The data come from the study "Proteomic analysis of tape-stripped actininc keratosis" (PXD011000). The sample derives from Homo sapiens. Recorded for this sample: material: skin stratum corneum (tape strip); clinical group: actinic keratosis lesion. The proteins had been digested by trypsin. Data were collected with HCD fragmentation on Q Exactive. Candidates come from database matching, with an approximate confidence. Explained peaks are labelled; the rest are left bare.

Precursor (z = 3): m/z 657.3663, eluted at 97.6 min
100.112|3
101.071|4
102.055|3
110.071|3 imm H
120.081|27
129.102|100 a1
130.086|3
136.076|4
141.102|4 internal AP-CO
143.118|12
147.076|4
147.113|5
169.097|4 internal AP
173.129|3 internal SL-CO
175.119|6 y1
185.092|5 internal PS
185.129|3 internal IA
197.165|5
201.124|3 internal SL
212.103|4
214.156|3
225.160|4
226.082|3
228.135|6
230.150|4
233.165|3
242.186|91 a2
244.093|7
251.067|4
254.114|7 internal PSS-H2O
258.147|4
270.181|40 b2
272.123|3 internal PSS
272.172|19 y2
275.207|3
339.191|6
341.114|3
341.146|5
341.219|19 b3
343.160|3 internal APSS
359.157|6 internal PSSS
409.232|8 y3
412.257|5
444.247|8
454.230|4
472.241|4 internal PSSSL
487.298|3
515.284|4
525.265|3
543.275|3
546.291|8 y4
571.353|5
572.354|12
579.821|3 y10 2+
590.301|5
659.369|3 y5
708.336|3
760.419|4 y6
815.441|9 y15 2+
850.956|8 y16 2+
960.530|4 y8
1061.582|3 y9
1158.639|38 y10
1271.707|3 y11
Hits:
1. (+57.02)-VIAPSSSLPTSLTIHHPR, favoured
Neutral mass: 1969.077 Da